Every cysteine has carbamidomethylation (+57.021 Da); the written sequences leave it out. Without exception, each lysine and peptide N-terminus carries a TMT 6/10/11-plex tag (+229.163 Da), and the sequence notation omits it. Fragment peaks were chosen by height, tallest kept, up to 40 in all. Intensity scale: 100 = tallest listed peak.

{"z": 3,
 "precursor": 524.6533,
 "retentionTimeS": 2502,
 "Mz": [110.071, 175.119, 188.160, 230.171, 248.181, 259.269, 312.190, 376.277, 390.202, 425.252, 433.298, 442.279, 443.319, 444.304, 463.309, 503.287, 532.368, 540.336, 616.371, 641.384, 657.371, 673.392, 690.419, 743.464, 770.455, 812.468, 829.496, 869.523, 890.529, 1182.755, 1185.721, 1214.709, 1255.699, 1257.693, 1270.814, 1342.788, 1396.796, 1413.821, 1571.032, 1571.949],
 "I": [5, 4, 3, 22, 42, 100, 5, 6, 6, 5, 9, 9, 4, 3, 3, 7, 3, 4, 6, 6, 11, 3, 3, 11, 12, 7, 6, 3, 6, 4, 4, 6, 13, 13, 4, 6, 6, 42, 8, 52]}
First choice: CLIGRPNVGK [probable]
Molecular formula: C63[13C]8H124N18[15N]2O17S; Mass error: -0.2 ppm; Intensity explained: 30%; From protein: GTPase Der (der, P50743); Protein positions: 179-188; Neutral mass: 1570.938 Da; Termini: one end was not made by the enzyme; Stretches of unproven order: P6-N7
Fragment assignments: y1 376.28; y2 433.30; y3 532.37; y5 743.46; y9 1182.76; b1 390.20; b2 503.29; b3 616.37; b4 673.39; b5 829.50; b5-NH3 812.47; prec 1571.95; tag ion 230.17

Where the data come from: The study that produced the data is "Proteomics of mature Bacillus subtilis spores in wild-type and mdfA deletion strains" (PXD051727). The biological material was derived from Bacillus subtilis PY79. Recorded for this sample: strain: PY79; material: mature spores; extract: high pH reversed-phase peptide fraction; fraction: 8. Digestion of the proteins employed trypsin. Recorded on Orbitrap Fusion.